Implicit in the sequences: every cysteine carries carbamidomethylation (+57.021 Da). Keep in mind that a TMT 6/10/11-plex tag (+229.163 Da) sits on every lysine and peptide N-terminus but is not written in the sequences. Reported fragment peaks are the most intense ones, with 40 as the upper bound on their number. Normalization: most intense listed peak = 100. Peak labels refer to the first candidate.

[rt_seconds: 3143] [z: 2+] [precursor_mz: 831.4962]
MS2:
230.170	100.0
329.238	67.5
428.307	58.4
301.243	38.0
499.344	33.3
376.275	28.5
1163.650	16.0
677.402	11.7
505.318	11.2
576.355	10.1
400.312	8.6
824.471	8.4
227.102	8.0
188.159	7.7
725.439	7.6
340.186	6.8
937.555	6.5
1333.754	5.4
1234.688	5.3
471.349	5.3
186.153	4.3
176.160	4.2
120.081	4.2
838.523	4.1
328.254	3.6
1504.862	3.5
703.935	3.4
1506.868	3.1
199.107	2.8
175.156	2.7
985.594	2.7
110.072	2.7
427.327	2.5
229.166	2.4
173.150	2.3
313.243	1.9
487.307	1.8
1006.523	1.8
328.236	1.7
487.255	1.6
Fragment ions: immonium F = 120.081 | PE-CO internal = 199.107 | PE internal = 227.102 | intact tag = 230.170 | a_1 = 301.243 | b_1 = 329.238 | PEL internal = 340.186 | y_1 = 376.275 | a_2 = 400.312 | b_2 = 428.307 | a_3 = 471.349 | PELF internal = 487.255 | y_2-H2O = 487.307 | b_3 = 499.344 | y_2 = 505.318 | y_3 = 576.355 | y_4 = 677.402 | b_5 = 725.439 | y_5 = 824.471 | b_6 = 838.523 | y_6 = 937.555 | b_7 = 985.594 | y_8 = 1163.650 | y_9 = 1234.688 | y_10 = 1333.754
Top candidate: VVAPELFTAEK, firm, 99%
Modifications: only the fixed ones | Mass error: -1.6 ppm | Intensity explained: 90% | Cleavages seen: 9 of 10 | From protein: Glycogen debranching enzyme (Agl, F8VPN4) | Residues: 1386-1396 | Neutral mass: 1660.978 Da | Specificity: one end was not made by the enzyme

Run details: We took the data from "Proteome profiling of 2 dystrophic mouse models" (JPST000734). Species of origin: Mus musculus. Experimental condition: strain: C57BL/6 background; material: tibialis anterior muscle; health: mixed: healthy and Duchenne muscular dystrophy models; multiplexed genotypes: wild type, mdx, mdx52 (3 mice each); fraction: IEF fraction 55. Protease used: trypsin. Which instrument and fragmentation? Q Exactive and HCD.